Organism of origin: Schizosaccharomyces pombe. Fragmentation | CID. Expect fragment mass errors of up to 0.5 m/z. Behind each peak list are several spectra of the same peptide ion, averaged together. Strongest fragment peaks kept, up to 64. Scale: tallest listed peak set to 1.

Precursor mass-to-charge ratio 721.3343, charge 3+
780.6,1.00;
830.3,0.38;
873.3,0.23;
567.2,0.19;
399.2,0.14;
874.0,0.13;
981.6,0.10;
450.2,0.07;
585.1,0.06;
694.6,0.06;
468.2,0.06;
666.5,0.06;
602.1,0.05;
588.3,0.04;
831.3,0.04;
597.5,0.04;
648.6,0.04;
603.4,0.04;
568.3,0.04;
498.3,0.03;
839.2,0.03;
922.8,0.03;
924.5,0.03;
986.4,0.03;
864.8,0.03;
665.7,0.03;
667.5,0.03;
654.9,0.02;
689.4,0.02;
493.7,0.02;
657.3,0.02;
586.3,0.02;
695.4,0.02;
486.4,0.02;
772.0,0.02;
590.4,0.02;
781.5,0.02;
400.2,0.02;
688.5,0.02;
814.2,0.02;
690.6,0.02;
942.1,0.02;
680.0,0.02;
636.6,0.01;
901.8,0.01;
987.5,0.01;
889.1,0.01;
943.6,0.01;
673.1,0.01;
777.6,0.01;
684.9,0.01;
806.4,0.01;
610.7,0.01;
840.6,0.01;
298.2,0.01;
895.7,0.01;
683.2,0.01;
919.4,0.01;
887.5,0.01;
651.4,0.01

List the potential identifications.
EADTSVLDESEFLEVHADR
Assignment confidence: confident, 99%

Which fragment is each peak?
* 498.3 = y4
* 597.5 = y5
* 986.4 = y8
* 493.7 = y8++
* 602.1 = y10++
* 666.5 = y11++
* 780.6 = y13++
* 830.3 = y14++
* 873.3 = y15++
* 981.6 = y17++
* 603.4 = b6
* 399.2 = b4-H2O
* 400.2 = b4-H2O M+1
* 987.5 = y8 M+1

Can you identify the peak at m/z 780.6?
For m/z 780.6, the assignment is y13++: the last 13 residues (LDESEFLEVHADR), charge 2+.

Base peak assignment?
m/z 780.6 corresponds to y13++, i.e. the last 13 residues (LDESEFLEVHADR), charge 2+.